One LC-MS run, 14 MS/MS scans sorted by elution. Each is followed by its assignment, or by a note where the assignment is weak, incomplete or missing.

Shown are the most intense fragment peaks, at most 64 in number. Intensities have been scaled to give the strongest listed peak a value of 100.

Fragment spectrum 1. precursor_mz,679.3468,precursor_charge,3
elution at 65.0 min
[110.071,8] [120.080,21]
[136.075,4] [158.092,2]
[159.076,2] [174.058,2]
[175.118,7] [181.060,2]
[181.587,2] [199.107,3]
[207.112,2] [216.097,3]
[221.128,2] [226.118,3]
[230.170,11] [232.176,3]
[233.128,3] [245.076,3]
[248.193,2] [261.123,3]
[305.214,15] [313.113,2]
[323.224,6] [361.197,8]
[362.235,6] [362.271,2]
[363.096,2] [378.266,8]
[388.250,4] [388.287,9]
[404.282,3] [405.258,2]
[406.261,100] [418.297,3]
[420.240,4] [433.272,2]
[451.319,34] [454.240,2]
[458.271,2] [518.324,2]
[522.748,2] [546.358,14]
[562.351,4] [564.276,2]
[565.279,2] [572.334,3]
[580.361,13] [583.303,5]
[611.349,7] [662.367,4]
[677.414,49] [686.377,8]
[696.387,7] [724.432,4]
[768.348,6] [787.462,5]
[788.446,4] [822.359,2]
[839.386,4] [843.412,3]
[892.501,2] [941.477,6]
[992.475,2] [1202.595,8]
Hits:
* [TMTpro]-TPC[Trioxidation]NAGTFSQPEK[TMTpro]: fairly high, 85%
Fragment ions: imm. F (120.08), internal-GT (159.08), internal-SQ (216.10), internal-QP (226.12), intact tag (305.21), internal-PC[Trioxidation]N (363.10), a1 (378.27), b1 (406.26), y1 (451.32), y2-H2O (562.35), y2 (580.36), y3 (677.41), b4 (768.35), y4-H2O (787.46), y4-NH3 (788.45), b5-NH3 (822.36), b5 (839.39), y5 (892.50)

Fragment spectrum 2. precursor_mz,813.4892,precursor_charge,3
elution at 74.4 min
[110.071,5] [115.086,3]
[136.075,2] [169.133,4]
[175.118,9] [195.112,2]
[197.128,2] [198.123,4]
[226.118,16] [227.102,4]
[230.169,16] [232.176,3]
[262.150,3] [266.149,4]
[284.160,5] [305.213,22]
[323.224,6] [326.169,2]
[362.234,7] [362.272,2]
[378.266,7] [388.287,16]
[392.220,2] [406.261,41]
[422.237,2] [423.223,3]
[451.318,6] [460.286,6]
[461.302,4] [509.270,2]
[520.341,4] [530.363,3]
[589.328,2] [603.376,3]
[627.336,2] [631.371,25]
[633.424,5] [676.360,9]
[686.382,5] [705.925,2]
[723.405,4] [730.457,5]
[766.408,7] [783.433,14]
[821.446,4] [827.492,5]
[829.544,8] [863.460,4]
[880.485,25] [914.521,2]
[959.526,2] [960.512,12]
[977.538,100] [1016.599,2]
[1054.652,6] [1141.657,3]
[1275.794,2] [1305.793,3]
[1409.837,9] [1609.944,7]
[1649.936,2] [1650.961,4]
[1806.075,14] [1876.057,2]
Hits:
* [TMTpro]-TPQPVSIK[TMTpro]PPPPEVVSR via the M+2 peak: high, 99%
Fragment ions: internal-PV-CO (169.13), y1 (175.12), internal-PP (195.11), internal-PV (197.13), internal-PQ-CO (198.12), internal-PQ (226.12), internal-PE (227.10), y2 (262.15), internal-PVS-H2O (266.15), internal-PVS (284.16), intact tag (305.21), internal-PEV (326.17), a1 (378.27), y7(2+) (392.22), b1 (406.26), internal-PQPV (422.24), internal-PPEV (423.22), y4 (460.29), internal-PQPVS (509.27), internal-K[TMTpro]P (530.36), y5 (589.33), a3 (603.38), b3 (631.37), internal-SIK[TMTpro] (633.42), y6 (686.38), b8(2+) (730.46), y7-NH3 (766.41), y7 (783.43), b5 (827.49), internal-PVSIK[TMTpro] (829.54), y8-NH3 (863.46), y8 (880.49), b6 (914.52), y9-H2O (959.53), y9-NH3 (960.51), y9 (977.54), y10 (1409.84), y12 (1609.94), y14 (1806.08)

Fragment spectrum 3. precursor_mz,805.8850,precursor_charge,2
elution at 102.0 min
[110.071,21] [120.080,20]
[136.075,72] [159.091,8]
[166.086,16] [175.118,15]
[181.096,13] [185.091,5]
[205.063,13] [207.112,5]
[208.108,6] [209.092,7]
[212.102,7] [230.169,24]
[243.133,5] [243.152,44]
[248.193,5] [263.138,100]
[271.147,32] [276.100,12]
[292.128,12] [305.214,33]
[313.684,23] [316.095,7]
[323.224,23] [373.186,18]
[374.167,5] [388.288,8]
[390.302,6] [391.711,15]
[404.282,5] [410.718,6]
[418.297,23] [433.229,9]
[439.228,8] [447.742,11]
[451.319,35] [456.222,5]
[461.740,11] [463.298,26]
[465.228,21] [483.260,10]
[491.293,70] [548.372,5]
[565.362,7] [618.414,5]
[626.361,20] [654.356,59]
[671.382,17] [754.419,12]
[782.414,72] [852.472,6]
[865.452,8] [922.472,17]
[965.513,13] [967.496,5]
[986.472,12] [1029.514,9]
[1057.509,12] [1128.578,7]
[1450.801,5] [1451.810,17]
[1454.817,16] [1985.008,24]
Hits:
* [TMTpro]-WYQM[Oxidation]GAYQPF: high, 99%
Fragment ions: imm. F (120.08), imm. Y (136.08), imm. W (159.09), y1 (166.09), internal-M[Oxidation]G (205.06), y2 (263.14), internal-QM[Oxidation] (276.10), internal-YQ (292.13), intact tag (305.21), y3-H2O (373.19), y3-NH3 (374.17), a1 (463.30), b1 (491.29), a2 (626.36), b2 (654.36), a3 (754.42), b3 (782.41), b4-CH4SO (865.45), b5-CH4SO (922.47), b5 (986.47), a6 (1029.51), b6 (1057.51)

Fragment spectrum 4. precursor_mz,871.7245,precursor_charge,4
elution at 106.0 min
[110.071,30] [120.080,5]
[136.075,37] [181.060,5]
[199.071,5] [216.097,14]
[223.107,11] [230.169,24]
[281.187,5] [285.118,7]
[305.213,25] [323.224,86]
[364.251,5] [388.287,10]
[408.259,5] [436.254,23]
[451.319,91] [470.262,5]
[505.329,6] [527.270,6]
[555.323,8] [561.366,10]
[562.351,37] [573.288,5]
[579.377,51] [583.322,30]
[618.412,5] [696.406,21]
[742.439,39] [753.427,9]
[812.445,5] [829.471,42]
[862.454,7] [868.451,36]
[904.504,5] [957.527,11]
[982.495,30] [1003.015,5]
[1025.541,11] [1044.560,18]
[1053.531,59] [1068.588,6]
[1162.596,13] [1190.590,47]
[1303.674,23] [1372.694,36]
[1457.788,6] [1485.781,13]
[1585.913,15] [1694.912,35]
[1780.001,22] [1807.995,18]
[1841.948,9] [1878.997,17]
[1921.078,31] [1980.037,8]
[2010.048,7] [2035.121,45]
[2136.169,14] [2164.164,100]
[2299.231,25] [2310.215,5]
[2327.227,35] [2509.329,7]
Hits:
* [TMTpro]-MFLGDNAHLSIINEYLSQSYQK[TMTpro]FR via the M+1 peak: fairly high, 85%
Fragment ions: imm. H (110.07), imm. F (120.08), imm. Y (136.08), intact tag (305.21), a1 (408.26), b1 (436.25), internal-IINE (470.26), a2 (555.32), b2 (583.32), b3 (696.41), b4 (753.43), y10(2+) (812.45), b5 (868.45), b6 (982.50), b15-H2O(2+) (1003.02), a7 (1025.54), b7 (1053.53), a8 (1162.60), b8 (1190.59), b9 (1303.67), b10-H2O (1372.69), b11-H2O (1485.78), b14-H2O (1841.95), y13 (1980.04)

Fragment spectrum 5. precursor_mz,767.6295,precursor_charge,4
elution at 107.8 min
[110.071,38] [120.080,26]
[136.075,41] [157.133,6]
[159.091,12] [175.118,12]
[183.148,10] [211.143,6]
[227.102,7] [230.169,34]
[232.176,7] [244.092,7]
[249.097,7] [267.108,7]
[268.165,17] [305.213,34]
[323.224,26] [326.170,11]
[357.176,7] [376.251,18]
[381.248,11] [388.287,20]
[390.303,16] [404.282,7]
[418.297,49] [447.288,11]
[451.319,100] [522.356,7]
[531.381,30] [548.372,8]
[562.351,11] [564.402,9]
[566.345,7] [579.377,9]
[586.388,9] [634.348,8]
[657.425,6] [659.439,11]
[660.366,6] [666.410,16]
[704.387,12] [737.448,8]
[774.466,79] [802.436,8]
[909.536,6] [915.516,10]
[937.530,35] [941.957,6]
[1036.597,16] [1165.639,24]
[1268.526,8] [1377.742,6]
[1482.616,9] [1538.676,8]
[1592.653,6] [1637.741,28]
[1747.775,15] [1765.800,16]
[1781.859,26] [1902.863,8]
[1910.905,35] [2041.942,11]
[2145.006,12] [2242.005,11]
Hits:
* [TMTpro]-ILQDYVEHQVDDEMMSAASQK[TMTpro] plus a sodium ion in place of a proton (+21.982 Da), site not determined: fairly high, 90%
Fragment ions: imm. H (110.07), imm. Y (136.08), internal-QD (244.09), internal-EH-H2O (249.10), internal-EH (267.11), intact tag (305.21), internal-LQD (357.18), a1 (390.30), b1 (418.30), y1 (451.32), b2 (531.38), y2-NH3 (562.35), y2 (579.38), b3 (659.44), y3 (666.41), y4 (737.45), b4 (774.47), a5 (909.54), b5 (937.53), b6 (1036.60), b7 (1165.64), y11 (1538.68), y12 (1637.74), y13-H2O (1747.78), y13 (1765.80), b12 (1781.86), y14 (1902.86), b13 (1910.91), b14 (2041.94), b16-H2O (2242.01)

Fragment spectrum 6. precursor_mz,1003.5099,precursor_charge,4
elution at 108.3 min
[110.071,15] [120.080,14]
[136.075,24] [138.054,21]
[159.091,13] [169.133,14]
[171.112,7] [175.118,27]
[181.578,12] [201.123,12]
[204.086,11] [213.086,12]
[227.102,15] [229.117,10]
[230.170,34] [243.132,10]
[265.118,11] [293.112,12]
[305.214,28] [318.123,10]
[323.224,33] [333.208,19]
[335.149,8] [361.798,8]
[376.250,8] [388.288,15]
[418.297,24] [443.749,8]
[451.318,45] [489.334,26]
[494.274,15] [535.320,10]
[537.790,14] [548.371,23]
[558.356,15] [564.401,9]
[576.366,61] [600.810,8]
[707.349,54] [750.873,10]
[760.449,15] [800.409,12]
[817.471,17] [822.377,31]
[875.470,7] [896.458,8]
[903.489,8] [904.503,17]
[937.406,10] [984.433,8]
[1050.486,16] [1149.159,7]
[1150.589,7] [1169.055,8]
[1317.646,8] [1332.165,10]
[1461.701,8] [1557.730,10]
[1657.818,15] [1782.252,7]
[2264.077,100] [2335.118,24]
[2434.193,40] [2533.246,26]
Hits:
* [TMTpro]-LASPSGSTSSGLEVVAPEVTSAPVSGPGILDDSATIC[Carbamidomethyl]R with a sodium ion in place of a proton (+21.982 Da); the site is not settled: fairly high, 90%
Fragment ions: internal-GL (171.11), y1 (175.12), internal-VT (201.12), internal-EV (229.12), internal-LE (243.13), intact tag (305.21), y2-NH3 (318.12), y2 (335.15), b1 (418.30), b2 (489.33), a3 (548.37), b3-H2O (558.36), b3 (576.37), y6 (707.35), b5 (760.45), b6 (817.47), y7 (822.38), b7 (904.50), y8 (937.41), y9 (1050.49), y12 (1317.65), y14 (1461.70), y16 (1657.82), y22 (2264.08), y23 (2335.12), y24 (2434.19), y25 (2533.25)

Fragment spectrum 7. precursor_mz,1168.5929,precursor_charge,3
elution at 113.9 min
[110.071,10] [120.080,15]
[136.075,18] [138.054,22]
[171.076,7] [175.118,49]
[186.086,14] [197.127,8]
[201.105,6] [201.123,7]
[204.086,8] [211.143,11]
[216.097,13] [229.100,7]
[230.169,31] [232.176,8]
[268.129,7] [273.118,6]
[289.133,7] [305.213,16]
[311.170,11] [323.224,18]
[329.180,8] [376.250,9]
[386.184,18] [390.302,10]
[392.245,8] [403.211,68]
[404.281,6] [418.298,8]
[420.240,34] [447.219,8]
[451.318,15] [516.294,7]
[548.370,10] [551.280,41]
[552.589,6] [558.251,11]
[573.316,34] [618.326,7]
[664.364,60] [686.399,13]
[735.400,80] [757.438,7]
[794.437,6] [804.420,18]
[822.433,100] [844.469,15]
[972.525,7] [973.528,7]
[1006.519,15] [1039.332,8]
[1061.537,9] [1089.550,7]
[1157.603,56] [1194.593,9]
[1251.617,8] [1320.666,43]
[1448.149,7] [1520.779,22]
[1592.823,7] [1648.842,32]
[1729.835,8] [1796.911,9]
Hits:
* [TMTpro]-DMLASPSTSGQLSQFGASLYGQQSALGLPMR via the M+1 peak: high, 99%
Fragment ions: imm. F (120.08), imm. Y (136.08), y1 (175.12), internal-GQ (186.09), internal-PM-CO (201.11), internal-LS (201.12), internal-LP (211.14), internal-SQ (216.10), internal-PM (229.10), internal-SGQ (273.12), y2-NH3 (289.13), intact tag (305.21), internal-QLS-H2O (311.17), internal-QLS (329.18), y3-NH3 (386.18), a1 (392.25), y3 (403.21), b1 (420.24), y4 (516.29), b2 (551.28), internal-PSTSGQ (558.25), y5 (573.32), b3 (664.36), y6 (686.40), b4 (735.40), y7 (757.44), a5 (794.44), b5-H2O (804.42), b5 (822.43), y8 (844.47), y9 (972.53), y9+i (973.53), b7 (1006.52), b8-H2O (1089.55), y11 (1157.60), b9 (1194.59), b10 (1251.62), y12 (1320.67), y14 (1520.78), y16 (1648.84)

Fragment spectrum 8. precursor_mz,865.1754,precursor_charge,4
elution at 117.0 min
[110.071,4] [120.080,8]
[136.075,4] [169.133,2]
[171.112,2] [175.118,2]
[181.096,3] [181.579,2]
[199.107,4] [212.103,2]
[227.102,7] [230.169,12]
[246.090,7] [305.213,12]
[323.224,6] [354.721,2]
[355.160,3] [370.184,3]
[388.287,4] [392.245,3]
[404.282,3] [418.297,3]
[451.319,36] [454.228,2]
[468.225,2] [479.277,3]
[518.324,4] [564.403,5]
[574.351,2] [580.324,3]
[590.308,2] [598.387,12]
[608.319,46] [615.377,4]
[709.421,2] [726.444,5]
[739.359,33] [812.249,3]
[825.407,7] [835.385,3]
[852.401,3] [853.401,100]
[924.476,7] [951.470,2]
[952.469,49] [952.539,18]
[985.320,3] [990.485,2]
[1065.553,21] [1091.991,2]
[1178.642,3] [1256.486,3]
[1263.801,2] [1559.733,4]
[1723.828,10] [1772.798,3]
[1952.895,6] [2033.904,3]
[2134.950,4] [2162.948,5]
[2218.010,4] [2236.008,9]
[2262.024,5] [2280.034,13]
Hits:
* [TMTpro]-SSEMNVLIPTEGGDFNEFPVPEQFK[TMTpro] plus a calcium ion in place of two protons (+37.947 Da), site not determined: fairly high, 90%
Fragment ions: imm. F (120.08), internal-PT-CO (171.11), internal-PT-H2O (181.10), internal-PT (199.11), internal-PE (227.10), internal-MN (246.09), intact tag (305.21), internal-PEQ (355.16), b1 (392.25), y1 (451.32), internal-VPEQ (454.23), b2 (479.28), a3 (580.32), b3-H2O (590.31), y2 (598.39), b3 (608.32), y3-NH3 (709.42), y3 (726.44), b4 (739.36), a5 (825.41), b5-H2O (835.39), b5 (853.40), a6 (924.48), b6 (952.47), y5 (952.54), b7 (1065.55), y16(2+) (1091.99), b8 (1178.64), b14 (1772.80), y14 (1952.90), b16 (2033.90), a17 (2134.95), b17 (2162.95), y17-H2O (2262.02), y17 (2280.03)

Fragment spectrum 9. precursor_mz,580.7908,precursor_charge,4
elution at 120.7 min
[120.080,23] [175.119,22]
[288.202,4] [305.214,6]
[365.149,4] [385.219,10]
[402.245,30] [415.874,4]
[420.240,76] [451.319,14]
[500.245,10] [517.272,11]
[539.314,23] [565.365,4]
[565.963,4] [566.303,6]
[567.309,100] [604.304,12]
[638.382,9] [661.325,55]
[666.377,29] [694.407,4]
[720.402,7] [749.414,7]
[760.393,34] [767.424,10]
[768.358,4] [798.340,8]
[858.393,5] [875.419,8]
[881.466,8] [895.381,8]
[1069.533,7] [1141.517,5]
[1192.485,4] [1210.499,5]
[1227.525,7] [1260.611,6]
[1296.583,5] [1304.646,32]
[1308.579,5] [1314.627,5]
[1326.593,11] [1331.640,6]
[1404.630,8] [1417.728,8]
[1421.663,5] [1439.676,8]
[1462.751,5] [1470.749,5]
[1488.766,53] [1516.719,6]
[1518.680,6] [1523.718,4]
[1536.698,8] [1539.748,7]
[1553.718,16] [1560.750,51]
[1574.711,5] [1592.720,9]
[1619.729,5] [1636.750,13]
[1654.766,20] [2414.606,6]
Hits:
* [TMTpro]-DFVTNLVNSLDVGSDNIR, carrying a calcium ion in place of two protons (+37.947 Da) at an undetermined site: fairly high, 90%
Fragment ions: imm. F (120.08), y1 (175.12), y2 (288.20), intact tag (305.21), y3-NH3 (385.22), y3 (402.25), b1 (420.24), y4-NH3 (500.25), y4 (517.27), a2 (539.31), b2 (567.31), y5 (604.30), a3 (638.38), y6 (661.33), b3 (666.38), b4-H2O (749.41), y7 (760.39), b4 (767.42), y14-H2O(2+) (768.36), b5 (881.47), y11-NH3 (1210.50), y11 (1227.53), y12-H2O (1308.58), y12 (1326.59), y13-H2O (1421.66), y13 (1439.68), y14-NH3 (1536.70), y14 (1553.72), b11 (1560.75), y15-H2O (1636.75), y15 (1654.77)

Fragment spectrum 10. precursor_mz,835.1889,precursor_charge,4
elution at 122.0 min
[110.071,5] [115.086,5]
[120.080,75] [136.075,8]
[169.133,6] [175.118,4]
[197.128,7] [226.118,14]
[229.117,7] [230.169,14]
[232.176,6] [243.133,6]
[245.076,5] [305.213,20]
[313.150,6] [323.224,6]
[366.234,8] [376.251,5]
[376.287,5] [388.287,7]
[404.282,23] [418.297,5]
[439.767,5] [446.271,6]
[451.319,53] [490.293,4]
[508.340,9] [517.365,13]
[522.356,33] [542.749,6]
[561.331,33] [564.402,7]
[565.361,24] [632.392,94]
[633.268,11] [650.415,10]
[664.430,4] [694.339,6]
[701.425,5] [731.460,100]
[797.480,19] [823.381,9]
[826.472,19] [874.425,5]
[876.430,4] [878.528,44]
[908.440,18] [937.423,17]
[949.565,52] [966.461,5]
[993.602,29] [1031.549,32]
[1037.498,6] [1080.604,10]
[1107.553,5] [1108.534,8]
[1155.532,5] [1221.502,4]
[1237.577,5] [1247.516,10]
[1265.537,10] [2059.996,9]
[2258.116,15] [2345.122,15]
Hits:
* [TMTpro]-VIDVFAMPQSGTGVSVEAVDPVFQAK[TMTpro] with a calcium ion in place of two protons (+37.947 Da); the site is not settled: fairly high, 90%
Fragment ions: imm. F (120.08), internal-PV-CO (169.13), internal-PV (197.13), internal-PQ (226.12), internal-ID (229.12), intact tag (305.21), internal-PQS (313.15), a1 (376.29), b1 (404.28), y1 (451.32), b2 (517.37), y2 (522.36), b3 (632.39), y3 (650.42), b4 (731.46), y4 (797.48), b5 (878.53), b6 (949.57), y6 (993.60), b7 (1080.60), b17 (2060.00), y19 (2258.12), b20 (2345.12)

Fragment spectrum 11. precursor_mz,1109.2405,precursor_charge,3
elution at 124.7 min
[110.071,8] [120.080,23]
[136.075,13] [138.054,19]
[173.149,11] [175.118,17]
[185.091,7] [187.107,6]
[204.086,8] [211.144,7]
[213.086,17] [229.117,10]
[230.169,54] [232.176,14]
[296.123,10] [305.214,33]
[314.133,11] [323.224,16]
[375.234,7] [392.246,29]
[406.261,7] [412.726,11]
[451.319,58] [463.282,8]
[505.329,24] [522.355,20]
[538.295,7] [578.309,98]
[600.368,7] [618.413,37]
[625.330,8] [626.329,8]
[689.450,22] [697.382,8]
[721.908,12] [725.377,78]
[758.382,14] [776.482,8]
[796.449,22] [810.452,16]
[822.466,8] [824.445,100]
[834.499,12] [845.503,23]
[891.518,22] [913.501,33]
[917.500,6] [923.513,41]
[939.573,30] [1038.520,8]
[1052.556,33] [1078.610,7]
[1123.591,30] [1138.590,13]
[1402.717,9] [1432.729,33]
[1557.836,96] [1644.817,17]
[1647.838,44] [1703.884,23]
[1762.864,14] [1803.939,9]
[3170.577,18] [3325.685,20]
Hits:
* [TMTpro]-SADFVVEAIGDDVGTLGFSVEGPSQAK[TMTpro] and a sodium ion in place of a proton (+21.982 Da), position not fixed by the fragments: fairly high, 90%
Fragment ions: imm. F (120.08), internal-PS (185.09), internal-SV (187.11), internal-VE (229.12), intact tag (305.21), b1 (392.25), y1 (451.32), b2 (463.28), y2-NH3 (505.33), y2 (522.36), b3 (578.31), a4 (697.38), b4 (725.38), a5 (796.45), b5 (824.45), y5 (834.50), y6 (891.52), b6 (923.51), b7 (1052.56), b8 (1123.59), y11 (1432.73), y14 (1703.88), b15-H2O (1762.86), parent (3325.69)

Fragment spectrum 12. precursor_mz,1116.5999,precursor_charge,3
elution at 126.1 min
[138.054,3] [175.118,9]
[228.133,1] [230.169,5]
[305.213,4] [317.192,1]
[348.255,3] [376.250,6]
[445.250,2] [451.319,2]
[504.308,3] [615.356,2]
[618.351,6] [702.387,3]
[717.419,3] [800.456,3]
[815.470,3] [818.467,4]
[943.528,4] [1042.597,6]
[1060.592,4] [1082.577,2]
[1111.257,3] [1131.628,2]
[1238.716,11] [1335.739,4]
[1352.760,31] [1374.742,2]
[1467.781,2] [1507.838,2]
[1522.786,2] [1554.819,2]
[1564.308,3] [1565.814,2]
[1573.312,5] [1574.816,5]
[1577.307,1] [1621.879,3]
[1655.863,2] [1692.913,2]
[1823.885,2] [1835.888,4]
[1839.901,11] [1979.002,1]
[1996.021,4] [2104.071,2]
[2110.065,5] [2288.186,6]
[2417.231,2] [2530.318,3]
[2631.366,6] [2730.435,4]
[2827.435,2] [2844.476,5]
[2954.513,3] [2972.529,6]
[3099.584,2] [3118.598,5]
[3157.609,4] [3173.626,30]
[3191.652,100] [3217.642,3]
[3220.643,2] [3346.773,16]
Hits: not identified

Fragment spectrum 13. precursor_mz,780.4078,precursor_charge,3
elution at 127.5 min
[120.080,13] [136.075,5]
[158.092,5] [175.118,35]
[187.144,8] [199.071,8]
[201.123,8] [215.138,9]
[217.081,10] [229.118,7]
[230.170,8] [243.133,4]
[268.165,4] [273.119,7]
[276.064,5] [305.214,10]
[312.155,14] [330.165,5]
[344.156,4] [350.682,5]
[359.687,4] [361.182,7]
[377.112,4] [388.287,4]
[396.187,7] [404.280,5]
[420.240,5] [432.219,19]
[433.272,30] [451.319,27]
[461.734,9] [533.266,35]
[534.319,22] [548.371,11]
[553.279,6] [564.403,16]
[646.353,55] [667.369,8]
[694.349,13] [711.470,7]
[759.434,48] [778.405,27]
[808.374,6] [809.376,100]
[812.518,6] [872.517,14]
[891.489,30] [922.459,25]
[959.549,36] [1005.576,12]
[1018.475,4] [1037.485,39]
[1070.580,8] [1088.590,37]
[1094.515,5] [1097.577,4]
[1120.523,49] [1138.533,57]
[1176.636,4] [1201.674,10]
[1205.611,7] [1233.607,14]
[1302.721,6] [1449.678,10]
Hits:
* [TMTpro]-QTC[Carbamidomethyl]DLDTLESLLLTAADR: high, 99%
Fragment ions: y1-NH3 (158.09), y1 (175.12), internal-TL-CO (187.14), internal-DT-H2O (199.07), internal-SL (201.12), internal-TL (215.14), internal-DT (217.08), internal-DL (229.12), internal-LE (243.13), y2-NH3 (273.12), internal-C[Carbamidomethyl]D (276.06), intact tag (305.21), internal-LDT-H2O (312.16), internal-LDT (330.17), y3-NH3 (344.16), y3 (361.18), internal-TC[Carbamidomethyl]D (377.11), y4 (432.22), b1 (433.27), y5 (533.27), b2 (534.32), y6 (646.35), b3 (694.35), y7 (759.43), b4 (809.38), y8 (872.52), b5 (922.46), y9 (959.55), b6 (1037.49), y10-H2O (1070.58), y10 (1088.59), b7-H2O (1120.52), b7 (1138.53), y11 (1201.67), b8-H2O (1233.61), y12 (1302.72), b10-H2O (1449.68)

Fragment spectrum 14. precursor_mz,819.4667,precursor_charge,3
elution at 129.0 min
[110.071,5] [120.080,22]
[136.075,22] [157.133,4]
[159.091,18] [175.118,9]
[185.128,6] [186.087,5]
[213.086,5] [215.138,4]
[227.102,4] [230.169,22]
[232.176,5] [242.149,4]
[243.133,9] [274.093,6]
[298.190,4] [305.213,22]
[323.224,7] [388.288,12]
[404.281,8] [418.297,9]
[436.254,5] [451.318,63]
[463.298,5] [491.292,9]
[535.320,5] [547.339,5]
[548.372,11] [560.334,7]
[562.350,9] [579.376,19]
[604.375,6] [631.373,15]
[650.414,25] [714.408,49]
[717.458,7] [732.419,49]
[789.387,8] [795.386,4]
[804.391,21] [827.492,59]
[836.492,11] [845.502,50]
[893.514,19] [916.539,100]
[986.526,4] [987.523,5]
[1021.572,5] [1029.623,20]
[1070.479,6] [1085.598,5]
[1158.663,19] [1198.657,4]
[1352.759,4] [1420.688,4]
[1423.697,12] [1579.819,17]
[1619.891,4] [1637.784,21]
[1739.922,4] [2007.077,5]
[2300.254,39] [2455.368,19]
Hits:
* [TMTpro]-PSAATLALEYLQGWAQK[TMTpro] via the M+1 peak: fairly high, 90%
Fragment ions: imm. Y (136.08), internal-LA-CO (157.13), imm. W (159.09), internal-LA (185.13), internal-QG (186.09), internal-TL (215.14), internal-LQ (242.15), internal-LE (243.13), intact tag (305.21), y1 (451.32), b3 (560.33), y2-NH3 (562.35), y2 (579.38), b4 (631.37), y3 (650.41), b5-H2O (714.41), b5 (732.42), b6-H2O (827.49), y4 (836.49), b6 (845.50), y5 (893.51), b7 (916.54), y6 (1021.57), b8 (1029.62), b9 (1158.66), b13 (1619.89), parent (2455.37)

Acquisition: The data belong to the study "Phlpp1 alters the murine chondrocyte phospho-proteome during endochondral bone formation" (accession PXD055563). The sample material stems from Mus musculus. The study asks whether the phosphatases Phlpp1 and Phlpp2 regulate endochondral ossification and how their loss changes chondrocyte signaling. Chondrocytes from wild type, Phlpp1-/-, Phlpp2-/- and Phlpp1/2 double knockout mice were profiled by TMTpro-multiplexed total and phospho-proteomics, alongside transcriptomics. Experimental condition: material: chondrocytes; extract: total protein (unenriched); fraction: 11. Digest: trypsin. Source instrument: Orbitrap Fusion Lumos.